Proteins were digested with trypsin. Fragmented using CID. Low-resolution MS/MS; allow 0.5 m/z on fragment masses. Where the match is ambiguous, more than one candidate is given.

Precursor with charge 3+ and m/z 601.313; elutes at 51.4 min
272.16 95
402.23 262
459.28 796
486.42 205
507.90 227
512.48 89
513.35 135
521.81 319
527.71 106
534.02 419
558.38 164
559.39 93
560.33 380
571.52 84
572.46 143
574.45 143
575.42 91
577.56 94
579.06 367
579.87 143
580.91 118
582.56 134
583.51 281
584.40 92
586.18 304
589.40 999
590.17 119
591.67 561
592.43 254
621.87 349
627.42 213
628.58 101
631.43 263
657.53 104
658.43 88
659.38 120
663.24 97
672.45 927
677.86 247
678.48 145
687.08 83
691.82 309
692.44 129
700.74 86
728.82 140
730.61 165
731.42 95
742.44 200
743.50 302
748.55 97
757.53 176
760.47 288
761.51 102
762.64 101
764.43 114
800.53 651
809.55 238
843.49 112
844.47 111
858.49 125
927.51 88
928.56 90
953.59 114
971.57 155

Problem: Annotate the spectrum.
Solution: 402.23 = y_3 | 459.28 = y_4 | 560.33 = y_5 | 631.43 = y_6 | 760.47 = y_7 | 572.46 = y_11++ | 687.08 = y_13++ | 809.55 = y_15++ | 659.38 = b_6 | 858.49 = b_8 | 971.57 = b_9 | 486.42 = b_9++ | 521.81 = b_10++ | 586.18 = b_11++ | 621.87 = b_12++ | 672.45 = b_13++ | 757.53 = b_15++ | 272.16 = y_2-NH3 | 742.44 = y_7-H2O | 691.82 = b_14-H2O++ | 748.55 = b_15-H2O++ | 761.51 = y_7 M+1

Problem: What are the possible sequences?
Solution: ALNMTQAQLAEATGINR, 99%

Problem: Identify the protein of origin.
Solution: UDP-glucose 6-dehydrogenase (SAMN02745229_01581, A0A1M5YMF6, Butyrivibrio fibrisolvens), residues 19 to 35.

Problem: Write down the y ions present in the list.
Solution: y3, y4, y5, y6, y7, y11, y13 and y15.

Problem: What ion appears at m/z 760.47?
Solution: The signal at m/z 760.47 is annotated y_7: the last 7 residues (EATGINR), charge 1+.

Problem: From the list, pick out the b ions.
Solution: b6, b8, b9, b10, b11, b12, b13 and b15.